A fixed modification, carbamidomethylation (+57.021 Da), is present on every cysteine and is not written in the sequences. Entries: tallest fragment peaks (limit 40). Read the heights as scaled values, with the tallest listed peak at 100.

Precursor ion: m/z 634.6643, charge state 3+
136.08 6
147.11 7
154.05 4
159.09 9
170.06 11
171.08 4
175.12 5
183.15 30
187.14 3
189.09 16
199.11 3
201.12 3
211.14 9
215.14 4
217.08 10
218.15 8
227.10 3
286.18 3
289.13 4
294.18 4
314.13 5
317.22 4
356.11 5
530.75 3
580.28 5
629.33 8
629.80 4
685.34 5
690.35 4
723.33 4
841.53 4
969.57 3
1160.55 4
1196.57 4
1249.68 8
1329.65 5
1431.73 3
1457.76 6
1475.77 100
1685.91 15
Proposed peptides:
1. SEPIPETQEGPVTVVVAK + a sodium ion in place of a proton (+21.982 Da) (site open) - 0.40
Precursor neutral mass: 1900.971 Da
Identified fragments: {"147.11": "y1", "218.15": "y2", "317.22": "y3", "1249.68": "y12", "1475.77": "y14", "1685.91": "y16", "217.08": "b2", "314.13": "b3", "201.12": "y2-NH3", "1457.76": "y14-H2O", "189.09": "a2", "183.15": "internal PI-CO", "199.11": "internal EP-CO", "211.14": "internal PI", "227.10": "internal EP"}

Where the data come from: The sample comes from Verticillium dahliae JR2. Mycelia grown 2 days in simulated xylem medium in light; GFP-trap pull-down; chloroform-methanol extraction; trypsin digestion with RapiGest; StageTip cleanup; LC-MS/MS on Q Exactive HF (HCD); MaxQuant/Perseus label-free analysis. Conditions of this sample: strain: JR2; material: mycelium; medium: simulated xylem medium; time: 2 days; extract: GFP pull-down eluate. Digestion protease: trypsin. Data acquired on Q Exactive HF. The software merged each recognised isotope cluster into one peak at charge 1.